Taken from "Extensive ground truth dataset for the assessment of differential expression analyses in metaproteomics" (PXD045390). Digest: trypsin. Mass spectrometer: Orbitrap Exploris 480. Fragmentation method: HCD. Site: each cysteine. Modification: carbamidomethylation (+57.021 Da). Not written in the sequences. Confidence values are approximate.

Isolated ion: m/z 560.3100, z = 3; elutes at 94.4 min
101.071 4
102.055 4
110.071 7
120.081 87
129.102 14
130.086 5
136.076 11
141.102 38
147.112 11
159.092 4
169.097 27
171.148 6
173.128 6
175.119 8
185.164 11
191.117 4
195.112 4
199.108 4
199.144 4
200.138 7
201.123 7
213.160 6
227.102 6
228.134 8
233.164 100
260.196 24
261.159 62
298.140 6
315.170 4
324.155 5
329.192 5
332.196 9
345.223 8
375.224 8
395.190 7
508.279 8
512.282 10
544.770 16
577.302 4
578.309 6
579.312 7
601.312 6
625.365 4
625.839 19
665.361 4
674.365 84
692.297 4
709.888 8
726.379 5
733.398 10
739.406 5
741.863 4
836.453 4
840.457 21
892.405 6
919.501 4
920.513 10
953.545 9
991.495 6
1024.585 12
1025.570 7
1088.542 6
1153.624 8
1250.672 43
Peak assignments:
- 147.112: y1 +K
- 260.196: y2 +L
- 375.224: y3 +D
- 512.282: y4 +H
- 625.365: y5 +L
- 739.406: y6 +N
- 840.457: y7 +T
- 953.545: y8 +I
- 1024.585: y9 +A
- 1153.624: y10 +E
- 1250.672: y11 +P
- 625.839: y11 2+
- 674.365: y12 2+ +P
- 709.888: y13 2+ +A
- 261.159: b2 +LF
- 332.196: b3 +A
- 726.379: b7
- 129.102: y1-H2O
- 130.086: y1-NH3
- 665.361: y12-H2O 2+
- 233.164: a2
- 141.102: int. AP-CO
- 169.097: int. AP
- 195.112: int. PP
- 199.108: int. PE-CO
- 200.138: int. NL-CO
- 227.102: int. PE
- 228.134: int. NL
- 298.140: int. PEA
- 324.155: int. PPE
- 395.190: int. APPE
- 508.279: int. PPEAI
- 102.055: immonium E
- 110.071: immonium H
- 120.081: immonium F
Assignment: LFAPPEAITNLHDLK, 99%
Monoisotopic mass: 1677.9090 Da; Mass error: -0.5 ppm; Bond coverage: 13 of 14; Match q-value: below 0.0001; Observed mass: 1677.908 Da; Stretches of unproven order: L1-F2